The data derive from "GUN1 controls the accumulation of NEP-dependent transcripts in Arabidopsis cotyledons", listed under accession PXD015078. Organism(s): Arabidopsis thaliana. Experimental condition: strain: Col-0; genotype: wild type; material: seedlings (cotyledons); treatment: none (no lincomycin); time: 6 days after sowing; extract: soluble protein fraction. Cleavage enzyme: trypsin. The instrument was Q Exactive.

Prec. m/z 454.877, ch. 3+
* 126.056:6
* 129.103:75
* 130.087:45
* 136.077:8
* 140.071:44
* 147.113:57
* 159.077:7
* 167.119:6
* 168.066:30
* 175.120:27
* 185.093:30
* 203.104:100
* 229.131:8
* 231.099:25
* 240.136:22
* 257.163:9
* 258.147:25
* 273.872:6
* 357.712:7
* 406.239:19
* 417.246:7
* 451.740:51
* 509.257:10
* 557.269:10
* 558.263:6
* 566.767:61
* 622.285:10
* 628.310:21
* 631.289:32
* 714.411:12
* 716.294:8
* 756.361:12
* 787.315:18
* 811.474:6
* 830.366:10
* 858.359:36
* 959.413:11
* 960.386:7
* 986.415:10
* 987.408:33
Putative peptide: TEDDAREEAAQK
Probability correct: 0.99
Elemental formula: C53H87N17O25
Calculated mass: 1361.6059 Da
Share of listed intensity explained: 55%
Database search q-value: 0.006
Order not fixed by the main ion series: A5-E8, A9-Q11
Peak assignments: y1-H2O = 129.103 | y1-NH3 = 130.087 | y1 = 147.113 | a2 = 203.104 | b2 = 231.099 | y2-H2O = 257.163 | y2-NH3 = 258.147 | y4 = 417.246 | y8(2+) = 451.740 | y9(2+) = 509.257 | y10(2+) = 566.767 | y11-H2O(2+) = 622.285 | y11(2+) = 631.289